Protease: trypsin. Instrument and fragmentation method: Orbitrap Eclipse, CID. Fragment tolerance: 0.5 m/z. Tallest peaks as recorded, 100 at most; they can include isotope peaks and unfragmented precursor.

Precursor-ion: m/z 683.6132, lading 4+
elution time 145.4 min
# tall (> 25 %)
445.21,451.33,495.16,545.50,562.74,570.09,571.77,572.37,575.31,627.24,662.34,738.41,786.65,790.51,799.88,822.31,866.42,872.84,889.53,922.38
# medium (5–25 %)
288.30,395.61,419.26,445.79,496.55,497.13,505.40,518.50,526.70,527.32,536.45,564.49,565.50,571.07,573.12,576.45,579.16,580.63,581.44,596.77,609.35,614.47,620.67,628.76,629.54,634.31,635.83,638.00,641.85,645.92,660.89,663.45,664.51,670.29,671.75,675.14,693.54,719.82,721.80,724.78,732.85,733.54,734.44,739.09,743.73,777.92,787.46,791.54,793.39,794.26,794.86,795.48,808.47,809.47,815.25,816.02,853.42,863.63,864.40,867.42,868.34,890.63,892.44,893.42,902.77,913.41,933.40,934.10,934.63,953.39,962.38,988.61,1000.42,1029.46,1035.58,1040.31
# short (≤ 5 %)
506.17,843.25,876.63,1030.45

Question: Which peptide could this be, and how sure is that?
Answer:
1. [TMTpro]-TVDIGVVTAEDALNYGFSGVMLR - confident, 99%

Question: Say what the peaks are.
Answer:
m/z 419.26: y3
m/z 505.40: b2
m/z 545.50: b8(2+)
m/z 572.37: y10(2+)
m/z 575.31: y5
m/z 576.45: y5 13C
m/z 628.76: y11(2+)
m/z 662.34: y6
m/z 663.45: y6 13C
m/z 721.80: y13(2+)
m/z 733.54: b4
m/z 738.41: b12(2+)
m/z 786.65: y14(2+)
m/z 790.51: b5
m/z 791.54: b5 13C
m/z 794.86: b13(2+)
m/z 809.47: y7
m/z 822.31: y15(2+)
m/z 866.42: y8
m/z 867.42: y8 13C
m/z 872.84: y16(2+)
m/z 889.53: b6
m/z 890.63: b6 13C
m/z 922.38: y17(2+)
m/z 988.61: b7
m/z 1029.46: y9
m/z 1030.45: y9 13C
m/z 1035.58: b17(2+)

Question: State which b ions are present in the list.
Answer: b2, b4, b5, b6, b7, b8, b12, b13 and b17.

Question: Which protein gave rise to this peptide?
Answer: NADH dehydrogenase [ubiquinone] iron-sulfur protein 2, mitochondrial (Ndufs2, Q91WD5), residues 272 to 294.

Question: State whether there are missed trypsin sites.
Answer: No site was missed.

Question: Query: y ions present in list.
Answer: y3, y5, y6, y7, y8, y9, y10, y11, y13, y14, y15, y16 and y17.